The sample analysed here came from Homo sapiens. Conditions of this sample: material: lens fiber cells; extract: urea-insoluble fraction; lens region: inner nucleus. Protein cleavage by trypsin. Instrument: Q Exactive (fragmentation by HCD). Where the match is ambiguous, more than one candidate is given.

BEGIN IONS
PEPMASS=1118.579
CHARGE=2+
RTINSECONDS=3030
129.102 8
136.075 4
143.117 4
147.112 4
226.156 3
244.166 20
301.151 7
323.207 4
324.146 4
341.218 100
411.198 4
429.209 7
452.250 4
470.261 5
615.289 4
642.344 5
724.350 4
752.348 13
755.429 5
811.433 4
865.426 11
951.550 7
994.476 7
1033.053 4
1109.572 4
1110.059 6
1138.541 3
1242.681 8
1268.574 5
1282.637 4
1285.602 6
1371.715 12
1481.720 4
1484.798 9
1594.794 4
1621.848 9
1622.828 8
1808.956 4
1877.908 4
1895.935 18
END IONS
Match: [+57.0215]-DKQWHLEGSFPVLATEPPK
Confidence: 65%
Lower-ranked matches: D[+57.0215]KQWHLEGSFPVLATEPPK (confidence 5%); something else (confidence 30%)
Precursor neutral mass: 2235.143 Da
Fragment assignments for the first candidate: y(1)-18 = 129.102, y(1) = 147.112, y(2)-18 = 226.156, y(2) = 244.166, b(2) = 301.151, y(3)-18 = 323.207, int WH = 324.146, y(3) = 341.218, b(3)-18 = 411.198, b(3) = 429.209, y(4)-18 = 452.250, y(4) = 470.261, b(4) = 615.289, y(6) = 642.344, a(5) = 724.350, b(5) = 752.348, y(7) = 755.429, y(15)(2+) = 811.433, b(6) = 865.426, y(9) = 951.550, b(7) = 994.476, p-18(2+) = 1109.572, p-17(2+) = 1110.059, y(12) = 1242.681, b(10)-17 = 1268.574, b(10) = 1285.602, y(13) = 1371.715, b(12) = 1481.720, y(14) = 1484.798, b(13) = 1594.794, y(15) = 1621.848, b(16)-18 = 1877.908, b(16) = 1895.935